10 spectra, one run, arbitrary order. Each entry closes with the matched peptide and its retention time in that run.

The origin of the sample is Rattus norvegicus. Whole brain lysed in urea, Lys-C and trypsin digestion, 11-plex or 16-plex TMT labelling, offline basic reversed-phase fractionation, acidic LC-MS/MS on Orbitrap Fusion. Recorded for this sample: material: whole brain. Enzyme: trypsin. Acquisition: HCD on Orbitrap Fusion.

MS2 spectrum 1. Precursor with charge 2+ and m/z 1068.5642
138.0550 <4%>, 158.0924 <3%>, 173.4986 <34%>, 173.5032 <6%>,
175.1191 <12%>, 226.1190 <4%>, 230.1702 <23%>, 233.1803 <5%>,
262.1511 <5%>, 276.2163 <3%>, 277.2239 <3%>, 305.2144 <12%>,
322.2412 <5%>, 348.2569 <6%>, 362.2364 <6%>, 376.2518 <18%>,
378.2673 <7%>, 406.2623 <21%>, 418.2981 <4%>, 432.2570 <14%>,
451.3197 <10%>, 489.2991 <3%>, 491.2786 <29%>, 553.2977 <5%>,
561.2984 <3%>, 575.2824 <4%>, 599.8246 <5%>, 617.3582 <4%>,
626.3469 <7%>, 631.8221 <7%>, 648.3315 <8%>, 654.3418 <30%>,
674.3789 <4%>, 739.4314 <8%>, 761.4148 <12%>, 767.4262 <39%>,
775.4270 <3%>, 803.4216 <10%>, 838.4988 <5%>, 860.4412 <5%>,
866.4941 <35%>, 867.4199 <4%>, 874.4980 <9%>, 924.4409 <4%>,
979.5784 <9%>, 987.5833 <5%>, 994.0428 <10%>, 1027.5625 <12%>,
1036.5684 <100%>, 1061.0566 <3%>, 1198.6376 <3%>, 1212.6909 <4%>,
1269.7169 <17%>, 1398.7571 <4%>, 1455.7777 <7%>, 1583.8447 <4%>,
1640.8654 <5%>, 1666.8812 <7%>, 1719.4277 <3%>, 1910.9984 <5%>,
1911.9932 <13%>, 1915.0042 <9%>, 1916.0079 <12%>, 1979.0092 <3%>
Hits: {"[TMTpro]-TM[Oxidation]QGEGPQLLLSEAVSR": "99%"}
Peaks accounted for: 175.1191: y1 | 262.1511: y2 | 432.2570: y4 | 561.2984: y5 | 648.3315: y6 | 761.4148: y7 | 874.4980: y8 | 987.5833: y9 | 1212.6909: y11 | 1269.7169: y12 | 1398.7571: y13 | 1455.7777: y14 | 1583.8447: y15 | 406.2623: b1 | 553.2977: b2 | 867.4199: b5 | 924.4409: b6 | 158.0924: y1-17 | 1666.8812: y16-64 | 489.2991: b2-64 | 617.3582: b3-64 | 674.3789: b4-64 | 803.4216: b5-64 | 860.4412: b6-64 | 1198.6376: b9-64 | 378.2673: a1 | 1036.5684: parent-64^2 | 305.2144: intact tag
Retention time: 80.3 min

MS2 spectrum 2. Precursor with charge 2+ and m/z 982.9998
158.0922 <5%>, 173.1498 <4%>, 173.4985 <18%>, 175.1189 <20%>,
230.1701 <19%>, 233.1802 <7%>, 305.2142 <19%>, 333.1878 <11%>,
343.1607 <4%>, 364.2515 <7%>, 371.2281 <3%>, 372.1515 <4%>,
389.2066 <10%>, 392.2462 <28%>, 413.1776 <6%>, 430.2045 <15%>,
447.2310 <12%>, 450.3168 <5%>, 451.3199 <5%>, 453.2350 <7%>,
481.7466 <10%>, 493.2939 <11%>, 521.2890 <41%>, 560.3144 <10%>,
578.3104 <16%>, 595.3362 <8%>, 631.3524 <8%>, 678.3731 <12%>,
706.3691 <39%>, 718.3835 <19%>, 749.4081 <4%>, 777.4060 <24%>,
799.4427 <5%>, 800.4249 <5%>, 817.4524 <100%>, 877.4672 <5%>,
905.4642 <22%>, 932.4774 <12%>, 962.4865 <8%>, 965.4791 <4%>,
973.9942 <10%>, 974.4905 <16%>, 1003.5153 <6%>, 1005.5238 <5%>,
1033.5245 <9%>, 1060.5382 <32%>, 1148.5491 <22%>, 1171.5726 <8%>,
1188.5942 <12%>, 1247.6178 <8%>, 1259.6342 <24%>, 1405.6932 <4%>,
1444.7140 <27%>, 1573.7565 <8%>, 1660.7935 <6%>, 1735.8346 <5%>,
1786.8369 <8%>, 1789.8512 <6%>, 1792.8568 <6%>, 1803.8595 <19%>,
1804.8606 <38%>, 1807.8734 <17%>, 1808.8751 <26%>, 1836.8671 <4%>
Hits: {"[TMTpro]-SEGQAQGADVSAINGTR": "99%"}
Peaks accounted for: 175.1189: y1 | 333.1878: y3 | 447.2310: y4 | 560.3144: y5 | 631.3524: y6 | 718.3835: y7 | 817.4524: y8 | 932.4774: y9 | 1003.5153: y10 | 1060.5382: y11 | 1188.5942: y12 | 1259.6342: y13 | 1444.7140: y15 | 1573.7565: y16 | 392.2462: b1 | 521.2890: b2 | 578.3104: b3 | 706.3691: b4 | 777.4060: b5 | 905.4642: b6 | 962.4865: b7 | 1033.5245: b8 | 1148.5491: b9 | 1247.6178: b10 | 1405.6932: b12 | 158.0922: y1-17 | 430.2045: y4-17 | 799.4427: y8-18 | 800.4249: y8-17 | 1171.5726: y12-17 | 364.2515: a1 | 493.2939: a2 | 678.3731: a4 | 749.4081: a5 | 877.4672: a6 | 1005.5238: a8 | 973.9942: parent-18^2 | 974.4905: parent-17^2 | 343.1607: internal GADV | 371.2281: internal VSAI | 372.1515: internal QGAD | 305.2142: intact tag
Retention time: 23.5 min

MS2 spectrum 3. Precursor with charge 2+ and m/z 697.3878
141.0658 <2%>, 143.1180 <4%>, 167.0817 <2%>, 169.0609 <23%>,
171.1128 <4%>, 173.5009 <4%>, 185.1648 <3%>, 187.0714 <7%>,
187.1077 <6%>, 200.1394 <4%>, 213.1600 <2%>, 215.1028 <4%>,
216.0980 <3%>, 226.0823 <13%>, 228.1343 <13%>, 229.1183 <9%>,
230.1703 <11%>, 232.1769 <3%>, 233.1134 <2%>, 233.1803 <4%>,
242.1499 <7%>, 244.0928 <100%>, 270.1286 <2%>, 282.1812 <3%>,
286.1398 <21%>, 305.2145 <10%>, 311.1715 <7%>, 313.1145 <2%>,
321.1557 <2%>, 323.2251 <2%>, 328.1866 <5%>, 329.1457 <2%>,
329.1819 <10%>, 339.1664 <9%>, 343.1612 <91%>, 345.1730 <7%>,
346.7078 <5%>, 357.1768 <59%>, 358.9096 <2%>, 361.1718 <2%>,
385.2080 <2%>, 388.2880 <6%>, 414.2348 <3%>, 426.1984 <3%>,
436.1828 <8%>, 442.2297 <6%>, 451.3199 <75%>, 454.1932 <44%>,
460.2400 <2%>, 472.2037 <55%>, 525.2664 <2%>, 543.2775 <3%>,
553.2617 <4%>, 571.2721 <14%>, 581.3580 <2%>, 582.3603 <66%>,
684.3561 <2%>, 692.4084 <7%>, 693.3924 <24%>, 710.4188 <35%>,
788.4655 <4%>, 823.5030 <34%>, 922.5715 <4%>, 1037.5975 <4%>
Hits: {"[Acetyl]-SGGLDVLQMK[TMTpro]": "99%"}
Peaks accounted for: 451.3199: y1 | 582.3603: y2 | 710.4188: y3 | 823.5030: y4 | 922.5715: y5 | 1037.5975: y6 | 187.0714: b2 | 244.0928: b3 | 357.1768: b4 | 472.2037: b5 | 571.2721: b6 | 684.3561: b7 | 692.4084: y3-18 | 693.3924: y3-17 | 169.0609: b2-18 | 226.0823: b3-18 | 339.1664: b4-18 | 454.1932: b5-18 | 553.2617: b6-18 | 216.0980: a3 | 329.1819: a4 | 543.2775: a6 | 143.1180: internal GL-28 | 171.1128: internal GL | 185.1648: internal VL-28 | 187.1077: internal DV-28 | 213.1600: internal VL | 215.1028: internal DV | 228.1343: internal GGL | 229.1183: internal LD | 242.1499: internal LQ | 286.1398: internal GLD | 328.1866: internal LDV | 343.1612: internal GGLD | 385.2080: internal GLDV | 305.2145: intact tag
Retention time: 82.6 min

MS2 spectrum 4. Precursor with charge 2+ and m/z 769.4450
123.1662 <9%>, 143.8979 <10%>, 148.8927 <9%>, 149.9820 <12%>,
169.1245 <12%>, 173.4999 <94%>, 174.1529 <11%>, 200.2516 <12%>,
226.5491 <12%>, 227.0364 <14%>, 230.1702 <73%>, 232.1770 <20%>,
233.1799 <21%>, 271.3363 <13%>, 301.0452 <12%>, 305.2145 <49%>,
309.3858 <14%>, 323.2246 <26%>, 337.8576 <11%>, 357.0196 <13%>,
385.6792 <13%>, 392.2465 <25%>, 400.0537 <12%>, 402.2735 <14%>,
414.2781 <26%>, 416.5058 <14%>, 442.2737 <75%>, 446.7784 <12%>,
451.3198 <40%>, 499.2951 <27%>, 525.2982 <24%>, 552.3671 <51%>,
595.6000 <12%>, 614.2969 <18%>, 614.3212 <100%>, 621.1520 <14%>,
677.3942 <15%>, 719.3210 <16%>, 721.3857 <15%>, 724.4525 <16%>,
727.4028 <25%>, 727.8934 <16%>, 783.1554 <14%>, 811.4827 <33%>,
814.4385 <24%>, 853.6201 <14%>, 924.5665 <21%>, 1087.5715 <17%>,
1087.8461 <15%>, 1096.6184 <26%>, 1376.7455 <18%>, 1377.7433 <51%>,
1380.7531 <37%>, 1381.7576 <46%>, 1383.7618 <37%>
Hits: {"[TMTpro]-HGDLSTATK[TMTpro]": "99%"}
Peaks accounted for: 451.3198: y1 | 552.3671: y2 | 724.4525: y4 | 811.4827: y5 | 924.5665: y6 | 1096.6184: y8 | 442.2737: b1 | 499.2951: b2 | 614.3212: b3 | 727.4028: b4 | 814.4385: b5 | 1087.5715: b8 | 414.2781: a1 | 305.2145: intact tag
Retention time: 19.9 min

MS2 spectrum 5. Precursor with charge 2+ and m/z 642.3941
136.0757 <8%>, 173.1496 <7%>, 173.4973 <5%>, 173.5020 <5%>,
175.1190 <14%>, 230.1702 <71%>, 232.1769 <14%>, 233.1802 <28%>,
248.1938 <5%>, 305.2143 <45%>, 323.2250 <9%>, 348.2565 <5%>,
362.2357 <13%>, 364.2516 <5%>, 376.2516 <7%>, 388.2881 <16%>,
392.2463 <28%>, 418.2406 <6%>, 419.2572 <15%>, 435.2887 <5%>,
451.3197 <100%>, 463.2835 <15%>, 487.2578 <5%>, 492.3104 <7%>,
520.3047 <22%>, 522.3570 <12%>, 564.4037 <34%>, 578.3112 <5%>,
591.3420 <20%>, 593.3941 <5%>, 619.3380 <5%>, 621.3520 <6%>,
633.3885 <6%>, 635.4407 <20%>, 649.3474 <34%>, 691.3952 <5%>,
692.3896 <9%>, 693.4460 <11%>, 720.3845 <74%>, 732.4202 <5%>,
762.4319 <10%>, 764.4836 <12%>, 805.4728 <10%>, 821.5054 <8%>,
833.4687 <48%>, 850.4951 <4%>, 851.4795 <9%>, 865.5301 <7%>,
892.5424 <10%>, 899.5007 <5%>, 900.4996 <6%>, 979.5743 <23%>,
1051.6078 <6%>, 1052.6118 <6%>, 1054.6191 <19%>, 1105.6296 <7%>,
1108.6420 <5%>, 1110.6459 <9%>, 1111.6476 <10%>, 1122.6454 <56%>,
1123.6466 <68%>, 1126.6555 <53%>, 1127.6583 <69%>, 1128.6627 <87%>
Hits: {"[TMTpro]-SAGEALK[TMTpro]": "99%"}
Peaks accounted for: 451.3197: y1 | 564.4037: y2 | 635.4407: y3 | 764.4836: y4 | 821.5054: y5 | 892.5424: y6 | 392.2463: b1 | 463.2835: b2 | 520.3047: b3 | 649.3474: b4 | 720.3845: b5 | 833.4687: b6 | 364.2516: a1 | 435.2887: a2 | 492.3104: a3 | 621.3520: a4 | 692.3896: a5 | 805.4728: a6 | 633.3885: parent-18^2 | 305.2143: intact tag
Retention time: 26.3 min

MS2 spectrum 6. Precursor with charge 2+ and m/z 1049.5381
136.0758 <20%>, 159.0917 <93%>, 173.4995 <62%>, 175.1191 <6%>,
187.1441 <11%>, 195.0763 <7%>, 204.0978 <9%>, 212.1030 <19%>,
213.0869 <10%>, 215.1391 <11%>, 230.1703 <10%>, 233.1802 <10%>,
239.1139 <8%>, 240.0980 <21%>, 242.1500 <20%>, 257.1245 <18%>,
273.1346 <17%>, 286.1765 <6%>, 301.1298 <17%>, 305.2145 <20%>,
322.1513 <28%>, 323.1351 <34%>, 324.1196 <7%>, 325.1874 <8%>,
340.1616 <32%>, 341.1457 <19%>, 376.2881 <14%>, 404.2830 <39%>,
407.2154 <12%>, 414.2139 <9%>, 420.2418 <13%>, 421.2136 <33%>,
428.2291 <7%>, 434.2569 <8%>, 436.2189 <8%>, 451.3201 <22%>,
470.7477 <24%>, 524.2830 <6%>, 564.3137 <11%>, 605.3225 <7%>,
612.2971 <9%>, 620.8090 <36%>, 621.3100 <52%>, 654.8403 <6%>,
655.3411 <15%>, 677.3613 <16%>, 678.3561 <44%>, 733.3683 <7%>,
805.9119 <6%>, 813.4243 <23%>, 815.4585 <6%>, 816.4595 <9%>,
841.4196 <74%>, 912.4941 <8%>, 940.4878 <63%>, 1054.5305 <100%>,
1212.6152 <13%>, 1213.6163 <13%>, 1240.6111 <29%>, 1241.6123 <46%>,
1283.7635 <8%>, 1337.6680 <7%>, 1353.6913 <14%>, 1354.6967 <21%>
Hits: {"[TMTpro]-VC[Carbamidomethyl]NYVNWIQQTIAAN": "99%"}
Peaks accounted for: 204.0978: y2 | 404.2830: b1 | 564.3137: b2 | 678.3561: b3 | 841.4196: b4 | 940.4878: b5 | 1054.5305: b6 | 1240.6111: b7 | 1353.6913: b8 | 257.1245: y3-18 | 376.2881: a1 | 813.4243: a4 | 912.4941: a5 | 1212.6152: a7 | 286.1765: internal TIA | 414.2139: internal NWI | 428.2291: internal WIQ | 136.0758: Y immonium | 159.0917: W immonium | 305.2145: intact tag | 1213.6163: a7+i | 1354.6967: b8+i
Retention time: 98.0 min

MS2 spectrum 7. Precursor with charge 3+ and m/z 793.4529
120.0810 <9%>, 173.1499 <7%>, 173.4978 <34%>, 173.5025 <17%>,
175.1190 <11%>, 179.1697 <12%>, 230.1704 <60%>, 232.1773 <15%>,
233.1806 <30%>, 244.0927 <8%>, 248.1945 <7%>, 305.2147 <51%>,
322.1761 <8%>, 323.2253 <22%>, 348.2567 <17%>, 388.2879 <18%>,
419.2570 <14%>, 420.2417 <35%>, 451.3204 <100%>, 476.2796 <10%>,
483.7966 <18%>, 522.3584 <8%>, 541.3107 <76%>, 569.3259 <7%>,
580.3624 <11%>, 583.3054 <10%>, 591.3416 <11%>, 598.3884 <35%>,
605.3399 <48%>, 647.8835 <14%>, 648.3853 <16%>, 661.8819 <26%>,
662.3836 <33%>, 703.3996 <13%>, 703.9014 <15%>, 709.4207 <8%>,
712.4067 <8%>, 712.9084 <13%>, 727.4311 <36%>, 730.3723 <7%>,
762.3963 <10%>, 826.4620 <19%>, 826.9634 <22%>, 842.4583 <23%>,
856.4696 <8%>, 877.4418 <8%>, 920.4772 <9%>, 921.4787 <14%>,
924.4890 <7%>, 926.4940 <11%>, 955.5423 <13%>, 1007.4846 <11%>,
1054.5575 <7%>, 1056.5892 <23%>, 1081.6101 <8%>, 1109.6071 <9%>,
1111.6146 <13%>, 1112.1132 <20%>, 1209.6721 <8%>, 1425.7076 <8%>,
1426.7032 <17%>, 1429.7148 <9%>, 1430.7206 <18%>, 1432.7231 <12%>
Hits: {"[TMTpro]-NK[TMTpro]DDQITLDEFK[TMTpro]": "99%"}
Peaks accounted for: 451.3204: y1 | 598.3884: y2 | 727.4311: y3 | 842.4583: y4 | 955.5423: y5 | 1056.5892: y6 | 419.2570: b1 | 483.7966: b3^2 | 1081.6101: b4 | 541.3107: b4^2 | 1209.6721: b5 | 605.3399: b5^2 | 661.8819: b6^2 | 712.4067: b7^2 | 826.4620: b9^2 | 709.4207: y3-18 | 703.3996: b7-18^2 | 244.0927: internal DQ | 120.0810: F immonium | 305.2147: intact tag | 662.3836: b6^2+i | 703.9014: b7-18^2+i | 712.9084: b7^2+i | 826.9634: b9^2+i
Retention time: 67.6 min

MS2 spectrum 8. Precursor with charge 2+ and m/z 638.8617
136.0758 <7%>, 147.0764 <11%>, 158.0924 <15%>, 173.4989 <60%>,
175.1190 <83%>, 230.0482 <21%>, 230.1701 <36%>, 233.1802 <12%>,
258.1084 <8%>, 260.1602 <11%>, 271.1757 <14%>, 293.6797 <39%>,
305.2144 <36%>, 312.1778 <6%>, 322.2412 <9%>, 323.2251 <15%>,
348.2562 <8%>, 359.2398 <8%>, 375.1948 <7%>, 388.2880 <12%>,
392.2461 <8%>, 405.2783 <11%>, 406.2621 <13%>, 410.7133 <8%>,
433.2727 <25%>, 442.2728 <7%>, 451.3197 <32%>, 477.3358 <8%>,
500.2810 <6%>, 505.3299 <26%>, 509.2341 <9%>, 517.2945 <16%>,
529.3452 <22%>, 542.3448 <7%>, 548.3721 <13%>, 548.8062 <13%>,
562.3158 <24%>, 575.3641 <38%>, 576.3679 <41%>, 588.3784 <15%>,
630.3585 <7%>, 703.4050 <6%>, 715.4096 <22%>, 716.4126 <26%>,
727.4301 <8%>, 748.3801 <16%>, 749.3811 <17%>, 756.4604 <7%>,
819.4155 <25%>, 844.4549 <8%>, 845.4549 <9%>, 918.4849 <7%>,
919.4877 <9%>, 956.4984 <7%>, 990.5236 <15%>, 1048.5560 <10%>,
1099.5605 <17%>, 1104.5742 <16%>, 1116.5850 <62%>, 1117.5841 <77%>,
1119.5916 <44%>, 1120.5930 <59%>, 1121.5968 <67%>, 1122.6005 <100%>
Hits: {"[TMTpro]-QEGEAVALR": "99%"}
Peaks accounted for: 175.1190: y1 | 359.2398: y3 | 529.3452: y5 | 715.4096: y7 | 844.4549: y8 | 433.2727: b1 | 562.3158: b2 | 748.3801: b4 | 819.4155: b5 | 918.4849: b6 | 158.0924: y1-17 | 271.1757: y2-17 | 405.2783: a1 | 258.1084: internal GEA | 305.2144: intact tag
Retention time: 24.2 min

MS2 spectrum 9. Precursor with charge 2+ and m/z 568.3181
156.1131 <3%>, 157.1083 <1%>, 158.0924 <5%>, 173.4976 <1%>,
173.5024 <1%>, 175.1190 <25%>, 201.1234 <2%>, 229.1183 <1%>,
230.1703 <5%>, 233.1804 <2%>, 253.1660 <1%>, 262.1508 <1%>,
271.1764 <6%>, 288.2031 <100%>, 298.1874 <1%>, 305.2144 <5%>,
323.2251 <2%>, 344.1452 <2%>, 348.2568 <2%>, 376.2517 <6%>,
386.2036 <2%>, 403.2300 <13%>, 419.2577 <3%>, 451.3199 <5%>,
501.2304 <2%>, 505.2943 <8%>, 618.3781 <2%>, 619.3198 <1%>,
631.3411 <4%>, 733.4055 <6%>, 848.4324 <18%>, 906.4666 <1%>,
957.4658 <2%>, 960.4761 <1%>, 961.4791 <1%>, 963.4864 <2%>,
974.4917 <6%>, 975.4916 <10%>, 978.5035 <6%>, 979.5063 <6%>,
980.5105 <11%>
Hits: {"[TMTpro]-AELDDLR": "98%"}
Peaks accounted for: 175.1190: y1 | 288.2031: y2 | 403.2300: y3 | 631.3411: y5 | 376.2517: b1 | 505.2943: b2 | 618.3781: b3 | 733.4055: b4 | 848.4324: b5 | 157.1083: y1-18 | 158.0924: y1-17 | 271.1764: y2-17 | 386.2036: y3-17 | 501.2304: y4-17 | 348.2568: a1 | 201.1234: internal LD-28 | 229.1183: internal LD | 344.1452: internal LDD | 305.2144: intact tag
Retention time: 36.6 min

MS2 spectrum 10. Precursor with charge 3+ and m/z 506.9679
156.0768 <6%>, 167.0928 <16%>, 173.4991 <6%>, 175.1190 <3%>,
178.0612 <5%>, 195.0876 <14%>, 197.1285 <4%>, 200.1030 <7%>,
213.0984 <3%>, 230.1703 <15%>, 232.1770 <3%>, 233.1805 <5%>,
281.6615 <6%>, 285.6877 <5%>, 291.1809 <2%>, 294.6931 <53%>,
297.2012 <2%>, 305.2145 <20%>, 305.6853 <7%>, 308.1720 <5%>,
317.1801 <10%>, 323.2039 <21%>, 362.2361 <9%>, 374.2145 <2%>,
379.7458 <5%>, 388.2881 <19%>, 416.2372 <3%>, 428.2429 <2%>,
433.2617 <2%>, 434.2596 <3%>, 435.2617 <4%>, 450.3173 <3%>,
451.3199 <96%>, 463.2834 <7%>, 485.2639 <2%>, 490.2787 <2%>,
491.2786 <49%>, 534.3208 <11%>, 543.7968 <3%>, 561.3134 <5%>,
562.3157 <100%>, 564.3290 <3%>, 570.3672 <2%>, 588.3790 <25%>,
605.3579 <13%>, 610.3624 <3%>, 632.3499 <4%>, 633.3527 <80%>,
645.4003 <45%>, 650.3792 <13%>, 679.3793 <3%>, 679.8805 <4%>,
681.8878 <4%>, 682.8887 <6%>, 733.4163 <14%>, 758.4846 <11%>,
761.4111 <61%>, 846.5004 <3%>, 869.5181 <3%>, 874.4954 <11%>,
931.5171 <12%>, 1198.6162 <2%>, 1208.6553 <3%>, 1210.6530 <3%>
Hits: {"[TMTpro]-GEAAQLGHK[TMTpro]": "99%"}
Peaks accounted for: 451.3199: y1 | 588.3790: y2 | 294.6931: y2^2 | 645.4003: y3 | 323.2039: y3^2 | 758.4846: y4 | 379.7458: y4^2 | 362.2361: b1 | 491.2786: b2 | 562.3157: b3 | 633.3527: b4 | 761.4111: b5 | 874.4954: b6 | 931.5171: b7 | 570.3672: y2-18 | 869.5181: y5-17 | 435.2617: y5-17^2 | 463.2834: a2 | 534.3208: a3 | 605.3579: a4 | 733.4163: a5 | 846.5004: a6 | 167.0928: internal GH-28 | 195.0876: internal GH | 200.1030: internal AQ | 308.1720: internal LGH | 305.2145: intact tag
Retention time: 22.3 min